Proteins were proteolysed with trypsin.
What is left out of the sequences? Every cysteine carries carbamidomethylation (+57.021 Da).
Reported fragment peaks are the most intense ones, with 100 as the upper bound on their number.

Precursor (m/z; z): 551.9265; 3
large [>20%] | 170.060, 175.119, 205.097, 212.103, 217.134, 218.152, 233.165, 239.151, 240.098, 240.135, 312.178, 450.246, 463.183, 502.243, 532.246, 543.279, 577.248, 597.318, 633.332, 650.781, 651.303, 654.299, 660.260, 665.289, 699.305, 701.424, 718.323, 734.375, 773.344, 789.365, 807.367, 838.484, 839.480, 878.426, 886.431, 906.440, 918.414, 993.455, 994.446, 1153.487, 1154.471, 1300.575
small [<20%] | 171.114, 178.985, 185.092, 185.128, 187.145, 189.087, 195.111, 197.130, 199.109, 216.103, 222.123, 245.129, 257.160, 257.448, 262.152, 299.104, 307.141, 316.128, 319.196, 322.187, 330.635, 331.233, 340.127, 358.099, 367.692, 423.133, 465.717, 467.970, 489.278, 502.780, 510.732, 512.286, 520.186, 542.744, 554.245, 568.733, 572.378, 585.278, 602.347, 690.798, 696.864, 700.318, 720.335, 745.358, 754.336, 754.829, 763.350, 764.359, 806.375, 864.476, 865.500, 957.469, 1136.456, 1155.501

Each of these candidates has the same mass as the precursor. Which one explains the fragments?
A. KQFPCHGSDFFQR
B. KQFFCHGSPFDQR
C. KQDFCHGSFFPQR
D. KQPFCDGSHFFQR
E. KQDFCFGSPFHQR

The peptide is KQPFCDGSHFFQR (D). Count the b and y ions that match: 9 for A, 5 for B, 5 for C, 14 for D and 4 for E.

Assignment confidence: 99%
Fragment ions: 175.119 = y(1); 239.151 = b(2)-H2O; 240.135 = b(2)-NH3; 257.160 = b(2); 367.692 = y(5)(2+); 423.133 = internal FCD; 450.246 = y(3); 520.186 = internal PFCD; 568.733 = y(9)-NH3(2+); 577.248 = y(9)(2+); 597.318 = y(4); 650.781 = y(10)(2+); 690.798 = y(11)-NH3(2+); 699.305 = y(11)(2+); 734.375 = y(5); 754.336 = y(12)-H2O(2+); 754.829 = y(12)-NH3(2+); 763.350 = y(12)(2+); 878.426 = y(7); 993.455 = y(8); 1136.456 = y(9)-NH3; 1153.487 = y(9); 1300.575 = y(10)